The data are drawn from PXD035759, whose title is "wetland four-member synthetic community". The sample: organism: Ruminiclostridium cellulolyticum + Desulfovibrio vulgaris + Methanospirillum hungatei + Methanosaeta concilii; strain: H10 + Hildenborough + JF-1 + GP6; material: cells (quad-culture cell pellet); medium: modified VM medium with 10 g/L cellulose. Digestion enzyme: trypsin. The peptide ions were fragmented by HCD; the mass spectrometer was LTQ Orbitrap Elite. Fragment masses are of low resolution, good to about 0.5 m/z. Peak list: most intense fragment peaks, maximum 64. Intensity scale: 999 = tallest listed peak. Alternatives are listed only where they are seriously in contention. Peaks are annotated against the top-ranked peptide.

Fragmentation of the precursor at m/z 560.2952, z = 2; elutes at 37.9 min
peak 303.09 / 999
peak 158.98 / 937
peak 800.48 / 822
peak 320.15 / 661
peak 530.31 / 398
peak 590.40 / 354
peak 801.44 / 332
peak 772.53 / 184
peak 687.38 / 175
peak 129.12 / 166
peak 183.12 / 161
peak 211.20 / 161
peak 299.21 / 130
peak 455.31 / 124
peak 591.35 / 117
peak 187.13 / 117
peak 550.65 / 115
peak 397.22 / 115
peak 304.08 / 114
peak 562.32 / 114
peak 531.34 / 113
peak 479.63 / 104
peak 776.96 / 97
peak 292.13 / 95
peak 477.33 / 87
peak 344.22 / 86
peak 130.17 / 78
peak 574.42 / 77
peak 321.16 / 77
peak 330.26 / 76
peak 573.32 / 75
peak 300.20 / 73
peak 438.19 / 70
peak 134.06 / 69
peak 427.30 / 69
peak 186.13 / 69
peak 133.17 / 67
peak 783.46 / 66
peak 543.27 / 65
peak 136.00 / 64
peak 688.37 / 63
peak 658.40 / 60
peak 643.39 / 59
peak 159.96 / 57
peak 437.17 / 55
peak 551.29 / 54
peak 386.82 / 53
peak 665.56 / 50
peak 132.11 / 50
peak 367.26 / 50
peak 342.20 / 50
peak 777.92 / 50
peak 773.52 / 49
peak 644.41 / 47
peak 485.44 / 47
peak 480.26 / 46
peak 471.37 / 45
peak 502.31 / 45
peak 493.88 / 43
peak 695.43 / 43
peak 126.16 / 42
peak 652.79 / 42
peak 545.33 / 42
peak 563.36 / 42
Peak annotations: 134.06 [y1], 320.15 [y2], 530.31 [y4], 643.39 [y5], 292.13 [b2], 477.33 [b4], 590.40 [b5], 687.38 [b6], 344.22 [b6++], 800.48 [b7], 303.09 [y2-NH3], 573.32 [b5-NH3], 783.46 [b7-NH3], 562.32 [a5], 772.53 [a7], 158.98 [Imm-W], 531.34 [y4 iso1], 591.35 [b5 iso1], 688.37 [b6 iso1], 801.44 [b7 iso1]
Best match: YKGQIPIWD, very strong
Mass error: -0.2 ppm
Explained intensity: 64%
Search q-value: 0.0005
Source protein: Beta-xylanase (xyn10A, Q0PRN5)
Observed mass: 1118.576 Da
Termini: one end was not made by the enzyme